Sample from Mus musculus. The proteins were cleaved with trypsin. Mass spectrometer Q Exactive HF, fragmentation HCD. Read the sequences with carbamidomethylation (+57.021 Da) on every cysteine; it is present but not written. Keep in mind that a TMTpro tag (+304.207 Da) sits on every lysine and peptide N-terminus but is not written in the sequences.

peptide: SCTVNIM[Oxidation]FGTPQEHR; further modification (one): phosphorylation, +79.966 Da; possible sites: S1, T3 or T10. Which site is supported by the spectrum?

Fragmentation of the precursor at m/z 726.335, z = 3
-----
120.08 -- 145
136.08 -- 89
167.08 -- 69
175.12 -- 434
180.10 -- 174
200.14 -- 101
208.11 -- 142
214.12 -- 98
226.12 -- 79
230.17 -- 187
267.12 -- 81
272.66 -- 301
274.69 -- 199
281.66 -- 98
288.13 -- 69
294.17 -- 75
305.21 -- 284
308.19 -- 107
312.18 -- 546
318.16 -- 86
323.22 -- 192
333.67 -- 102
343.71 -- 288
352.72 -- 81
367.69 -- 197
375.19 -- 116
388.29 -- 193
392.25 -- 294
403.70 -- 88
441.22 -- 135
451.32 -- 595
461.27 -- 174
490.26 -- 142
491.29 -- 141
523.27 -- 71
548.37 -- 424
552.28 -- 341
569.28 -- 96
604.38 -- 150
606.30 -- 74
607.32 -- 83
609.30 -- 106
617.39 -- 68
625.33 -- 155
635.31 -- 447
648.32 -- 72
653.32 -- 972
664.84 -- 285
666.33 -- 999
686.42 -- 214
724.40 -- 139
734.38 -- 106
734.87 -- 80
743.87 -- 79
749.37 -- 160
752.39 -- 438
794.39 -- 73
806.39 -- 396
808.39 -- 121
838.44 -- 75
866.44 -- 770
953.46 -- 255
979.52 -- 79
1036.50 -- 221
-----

Assigned site T10: SCTVNIM[Oxidation]FGT[Phospho]PQEHR. Ion evidence (b3 at 653.32, b4 at 752.39 and b5 at 866.44) fits T10, not T3. A modification at T10 accounts for b3 at 653.32, b4 at 752.39 and b5 at 866.44, whereas one at S1 does not.

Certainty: confident
Explained peaks: 666.33 [y5] | 653.32 [b3] | 866.44 [b5] | 312.18 [y2] | 635.31 [b3-H2O] | 752.39 [b4] | 175.12 [y1] | 806.39 [y7-H3PO4] | 552.28 [b2] | 392.25 [b1] | 305.21 [whole tag] | 953.46 [y8-H3PO4] | 749.37 [y6-H3PO4] | 625.33 [a3] | 120.08 [immonium F] | 724.40 [a4] | 441.22 [y3] | 375.19 [y6-H3PO4^2] | 734.38 [b4-H2O] | 333.67 [y5^2] | 214.12 [int. VN] | 569.28 [y4] | 403.70 [y7-H3PO4^2] | 226.12 [int. PQ] | 979.52 [b6] | 838.44 [a5] | 294.17 [y2-H2O] | 648.32 [y5-H2O]